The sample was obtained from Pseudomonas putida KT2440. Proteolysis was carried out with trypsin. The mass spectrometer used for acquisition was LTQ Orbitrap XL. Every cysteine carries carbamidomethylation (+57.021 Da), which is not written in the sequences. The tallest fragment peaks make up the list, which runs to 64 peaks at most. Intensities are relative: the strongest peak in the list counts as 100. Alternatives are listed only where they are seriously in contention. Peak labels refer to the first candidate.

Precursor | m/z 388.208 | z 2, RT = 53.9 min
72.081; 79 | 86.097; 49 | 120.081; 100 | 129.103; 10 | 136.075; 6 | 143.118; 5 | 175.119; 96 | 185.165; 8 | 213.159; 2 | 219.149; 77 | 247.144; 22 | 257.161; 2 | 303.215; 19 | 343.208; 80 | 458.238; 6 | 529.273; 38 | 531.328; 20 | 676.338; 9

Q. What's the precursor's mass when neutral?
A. 774.401 Da. Working: subtract the proton mass 1.00728 from the m/z, then multiply by 2.

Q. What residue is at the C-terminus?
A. Arginine, symbol R.

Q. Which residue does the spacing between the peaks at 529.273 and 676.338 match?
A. The interval measures 147.065 and matches phenylalanine (F), residue mass 147.068.

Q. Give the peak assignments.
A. 175.119 [y1] | 343.208 [y3] | 458.238 [y4] | 529.273 [y5] | 676.338 [y6] | 247.144 [b2] | 219.149 [a2] | 72.081 [imm V] | 120.081 [imm F]

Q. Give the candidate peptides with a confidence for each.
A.
1) VFADPAR - confident, 99%